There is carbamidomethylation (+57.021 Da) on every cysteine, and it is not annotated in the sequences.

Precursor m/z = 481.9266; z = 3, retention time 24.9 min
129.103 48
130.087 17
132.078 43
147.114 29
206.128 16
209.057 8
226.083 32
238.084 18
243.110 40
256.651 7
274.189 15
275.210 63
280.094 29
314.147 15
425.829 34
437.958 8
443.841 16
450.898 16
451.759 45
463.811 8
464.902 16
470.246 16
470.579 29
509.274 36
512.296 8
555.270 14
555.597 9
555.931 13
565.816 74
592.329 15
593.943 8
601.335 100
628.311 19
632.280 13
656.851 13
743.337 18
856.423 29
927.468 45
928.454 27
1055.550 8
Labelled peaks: 129.103 (y1-H2O), 130.087 (y1-NH3), 147.114 (y1), 226.083 (b2-NH3), 243.110 (b2), 275.210 (y2), 314.147 (b3), 451.759 (y7(2+)), 509.274 (y8(2+)), 565.816 (y9(2+)), 592.329 (y10-H2O(2+)), 601.335 (y10(2+)), 656.851 (y11-NH3(2+))
Putative peptide: NQALDNREIDKK (high)
Modified residues: none
Theoretical neutral mass: 1442.7478 Da
Explained intensity: 52%
Protein: Phosphatidylinositol 3-kinase regulatory subunit gamma (PIK3R3, Q92569)
Residues: 283-294
Order taken from the database: N1-Q2, N6-D10

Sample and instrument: The sample is from Homo sapiens. The protease used was trypsin. Fragmentation was carried out by HCD.